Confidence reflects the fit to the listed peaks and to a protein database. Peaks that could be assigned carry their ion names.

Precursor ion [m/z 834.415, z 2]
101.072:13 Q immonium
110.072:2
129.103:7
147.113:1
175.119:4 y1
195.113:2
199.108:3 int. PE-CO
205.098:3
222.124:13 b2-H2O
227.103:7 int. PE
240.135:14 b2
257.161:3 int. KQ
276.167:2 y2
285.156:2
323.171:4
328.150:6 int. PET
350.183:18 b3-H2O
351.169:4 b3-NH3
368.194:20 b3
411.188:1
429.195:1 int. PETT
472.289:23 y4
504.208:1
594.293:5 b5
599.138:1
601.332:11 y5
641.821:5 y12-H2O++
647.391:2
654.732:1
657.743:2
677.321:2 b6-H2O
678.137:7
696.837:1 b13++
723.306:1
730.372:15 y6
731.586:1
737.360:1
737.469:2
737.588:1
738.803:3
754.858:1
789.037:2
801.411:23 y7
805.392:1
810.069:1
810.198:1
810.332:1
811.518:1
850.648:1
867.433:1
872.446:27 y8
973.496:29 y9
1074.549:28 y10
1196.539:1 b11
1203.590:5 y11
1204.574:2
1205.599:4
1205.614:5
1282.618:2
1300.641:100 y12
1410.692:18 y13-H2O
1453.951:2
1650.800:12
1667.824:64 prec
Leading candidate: (pyro)-QKQPETTAAEEPVTR, probability 99%
Monoisotopic mass: 1666.8162 Da
Share of listed intensity explained: 84%
Species: Trypanosoma brucei
Order not fixed by the main ion series: Q1-K2, P12-V13

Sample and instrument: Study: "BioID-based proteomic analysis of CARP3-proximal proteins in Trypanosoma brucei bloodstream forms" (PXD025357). Derived from Trypanosoma brucei. Recorded for this sample: material: cells; time: bloodstream form. Cleaved with trypsin. Spectra were acquired on Q Exactive. Fragment m/z values are singly charged equivalents where a charge could be assigned, and as recorded otherwise.